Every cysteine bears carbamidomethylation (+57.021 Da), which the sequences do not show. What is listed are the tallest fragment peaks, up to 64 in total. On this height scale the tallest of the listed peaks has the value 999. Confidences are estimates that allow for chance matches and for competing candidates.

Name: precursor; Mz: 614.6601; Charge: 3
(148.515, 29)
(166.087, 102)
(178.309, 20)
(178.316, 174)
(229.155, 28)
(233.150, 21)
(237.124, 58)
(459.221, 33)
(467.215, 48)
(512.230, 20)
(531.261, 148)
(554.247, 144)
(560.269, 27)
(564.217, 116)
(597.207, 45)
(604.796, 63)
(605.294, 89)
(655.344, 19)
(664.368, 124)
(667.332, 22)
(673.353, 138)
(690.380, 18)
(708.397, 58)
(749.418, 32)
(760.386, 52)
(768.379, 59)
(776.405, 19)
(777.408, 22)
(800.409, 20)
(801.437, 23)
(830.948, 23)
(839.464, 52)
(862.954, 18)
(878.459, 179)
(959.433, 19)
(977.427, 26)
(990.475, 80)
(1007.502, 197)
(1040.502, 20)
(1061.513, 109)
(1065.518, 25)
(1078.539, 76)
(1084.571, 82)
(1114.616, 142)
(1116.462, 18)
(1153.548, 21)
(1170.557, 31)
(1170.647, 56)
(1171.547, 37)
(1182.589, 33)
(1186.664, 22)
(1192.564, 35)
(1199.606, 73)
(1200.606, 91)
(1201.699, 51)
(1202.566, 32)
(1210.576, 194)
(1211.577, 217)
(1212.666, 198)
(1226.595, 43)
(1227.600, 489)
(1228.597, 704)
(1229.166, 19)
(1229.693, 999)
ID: TLKISRVEAEDVGVYY
Assignment confidence: 80%
Measured neutral mass: 1840.958 Da
Explained peaks: c13^2 at 708.397, b14^2 at 749.418, b15^2 at 830.948, c15^2 at 839.464, z15^2 at 862.954

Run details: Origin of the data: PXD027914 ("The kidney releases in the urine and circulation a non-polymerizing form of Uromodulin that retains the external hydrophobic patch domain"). Taxon: Homo sapiens. Recorded for this sample: method: Orbitrap Fusion Lumos, chymotrypsin digest, EThcD. enzyme=chymotrypsin. The experiment used EThcD for fragmentation.